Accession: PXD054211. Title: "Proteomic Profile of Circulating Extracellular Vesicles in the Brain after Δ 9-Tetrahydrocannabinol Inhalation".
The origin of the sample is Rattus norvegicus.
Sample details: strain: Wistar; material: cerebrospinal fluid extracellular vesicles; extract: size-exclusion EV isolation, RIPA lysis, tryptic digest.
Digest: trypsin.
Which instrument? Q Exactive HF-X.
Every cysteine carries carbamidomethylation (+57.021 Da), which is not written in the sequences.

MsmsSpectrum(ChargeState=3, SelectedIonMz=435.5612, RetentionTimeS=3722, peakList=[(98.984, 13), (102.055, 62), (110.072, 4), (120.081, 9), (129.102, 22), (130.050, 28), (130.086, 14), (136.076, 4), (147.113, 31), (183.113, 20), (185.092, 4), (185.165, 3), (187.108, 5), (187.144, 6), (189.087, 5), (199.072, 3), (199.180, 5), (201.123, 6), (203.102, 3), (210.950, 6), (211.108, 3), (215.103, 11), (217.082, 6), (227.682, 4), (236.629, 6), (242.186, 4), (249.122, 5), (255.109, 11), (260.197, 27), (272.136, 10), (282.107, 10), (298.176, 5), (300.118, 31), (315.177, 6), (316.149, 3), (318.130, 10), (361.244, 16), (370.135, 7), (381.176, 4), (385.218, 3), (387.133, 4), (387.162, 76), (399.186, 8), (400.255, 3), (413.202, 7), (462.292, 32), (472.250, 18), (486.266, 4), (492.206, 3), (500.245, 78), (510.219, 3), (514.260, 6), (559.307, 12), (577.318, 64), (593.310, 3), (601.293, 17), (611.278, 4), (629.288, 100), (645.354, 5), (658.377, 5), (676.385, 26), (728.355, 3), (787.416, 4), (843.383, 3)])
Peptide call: DRDLEVDTTLK
Conf.: secure
PTMs: none
Elemental formula: C54H93N15O22
Precursor mass error: -0.1 ppm
Share of listed intensity explained: 80%
Taxon: Rattus norvegicus
Neutral mass: 1303.662 Da
Residues the ladder does not order: D1-R2
Peak assignments: 102.055 -> imm. E | 129.102 -> y1-H2O+ | 130.086 -> y1-NH3+ | 147.113 -> y1+ | 185.092 -> int(TT-H2O) | 187.108 -> int(VD-CO) | 189.087 -> int(DT-CO) | 199.072 -> int(DT-H2O) | 203.102 -> int(TT) | 215.103 -> int(VD) | 217.082 -> int(DT) | 242.186 -> y2-H2O+ | 255.109 -> b2-NH3+ | 260.197 -> y2+ | 272.136 -> b2+ | 300.118 -> int(DTT-H2O) | 316.149 -> int(VDT) | 318.130 -> int(DTT) | 361.244 -> y3+ | 370.135 -> b3-NH3+ | 385.218 -> int(RDL) | 387.162 -> b3+ | 462.292 -> y4+ | 472.250 -> a4+ | 500.245 -> b4+ | 514.260 -> int(RDLE) | 559.307 -> y5-H2O+ | 577.318 -> y5+ | 601.293 -> a5+ | 611.278 -> b5-H2O+ | 629.288 -> b5+ | 658.377 -> y6-H2O+ | 676.385 -> y6+ | 728.355 -> b6+ | 787.416 -> y7-H2O+ | 843.383 -> b7+